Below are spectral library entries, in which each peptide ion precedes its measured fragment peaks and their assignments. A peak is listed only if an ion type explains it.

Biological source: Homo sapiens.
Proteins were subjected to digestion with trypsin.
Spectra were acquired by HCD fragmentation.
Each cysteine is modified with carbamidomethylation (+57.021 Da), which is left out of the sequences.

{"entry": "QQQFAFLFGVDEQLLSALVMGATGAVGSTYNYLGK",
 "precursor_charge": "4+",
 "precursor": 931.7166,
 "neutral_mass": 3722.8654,
 "mz_values": [120.080, 129.102, 136.075, 147.112, 186.123, 204.133, 205.096, 212.102, 217.080, 230.112, 240.096, 245.075, 254.148, 257.122, 272.157, 278.112, 317.217, 368.153, 373.132, 419.192, 480.277, 486.218, 515.221, 585.271, 586.259, 594.320, 603.284, 732.345, 733.328, 750.352, 757.382, 845.433, 846.416, 858.427, 863.435, 945.465, 992.496, 993.484, 1002.484, 1010.503, 1049.524, 1050.505, 1067.526, 1101.553, 1166.591, 1229.611, 1330.656, 1458.717],
 "intensity_values": [0.60, 0.29, 0.11, 0.11, 0.14, 0.65, 0.09, 0.11, 0.15, 0.11, 0.29, 0.36, 0.11, 0.12, 0.11, 0.10, 0.41, 0.38, 0.23, 0.16, 0.31, 0.09, 0.35, 0.12, 0.42, 0.25, 0.19, 0.15, 0.37, 0.48, 0.34, 0.16, 0.25, 0.23, 0.45, 0.36, 0.12, 0.15, 1.00, 0.22, 0.13, 0.13, 0.16, 0.27, 0.18, 0.19, 0.10, 0.11],
 "label": ["imm. F", "y_1-18", "imm. Y", "y_1", "y_2-18", "y_2", "int FG", "int GAT-18", "int DE-28", "int GAT", "b_2-17", "int DE", "int LSA-18", "b_2", "int LSA", "int YN", "y_3", "b_3-17", "int DEQ", "int FGVD", "y_4", "int DEQL", "b_4-17", "b_5-18", "b_5-17", "y_5", "b_5", "b_6-18", "b_6-17", "b_6", "y_6", "b_7-18", "b_7-17", "y_7", "b_7", "y_8", "b_8-18", "b_8-17", "y_9", "b_8", "b_9-18", "b_9-17", "b_9", "y_10", "b_10", "y_12", "y_13", "y_15"]}
Assignment confidence: 99%